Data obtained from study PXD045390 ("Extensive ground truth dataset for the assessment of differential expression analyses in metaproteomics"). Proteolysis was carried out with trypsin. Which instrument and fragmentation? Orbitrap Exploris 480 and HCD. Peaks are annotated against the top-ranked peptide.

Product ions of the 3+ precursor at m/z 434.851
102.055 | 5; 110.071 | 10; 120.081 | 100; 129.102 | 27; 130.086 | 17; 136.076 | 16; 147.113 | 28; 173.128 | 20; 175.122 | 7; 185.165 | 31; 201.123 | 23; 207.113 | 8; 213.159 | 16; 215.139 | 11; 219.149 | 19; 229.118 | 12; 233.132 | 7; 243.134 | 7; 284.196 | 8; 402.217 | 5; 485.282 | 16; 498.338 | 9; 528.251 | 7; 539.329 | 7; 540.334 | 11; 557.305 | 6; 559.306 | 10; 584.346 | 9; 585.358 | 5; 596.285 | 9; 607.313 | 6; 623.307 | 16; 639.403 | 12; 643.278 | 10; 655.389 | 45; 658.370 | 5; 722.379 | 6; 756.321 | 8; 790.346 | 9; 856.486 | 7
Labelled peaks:
120.08 → F immonium
136.08 → Y immonium
643.28 → y5+
110.07 → H immonium
790.35 → y6+
207.11 → a2+
528.25 → y4+
175.12 → y1+
102.06 → E immonium
Suggested sequence: FSDYFDHSER, high, 90%
Formula: C58H75N15O20; Explained intensity: 29%; Backbone bonds with an ion: 4 of 9; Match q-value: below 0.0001; Precursor neutral mass: 1301.531 Da; Residues whose order the peaks leave open: F1-Y4, H7-E9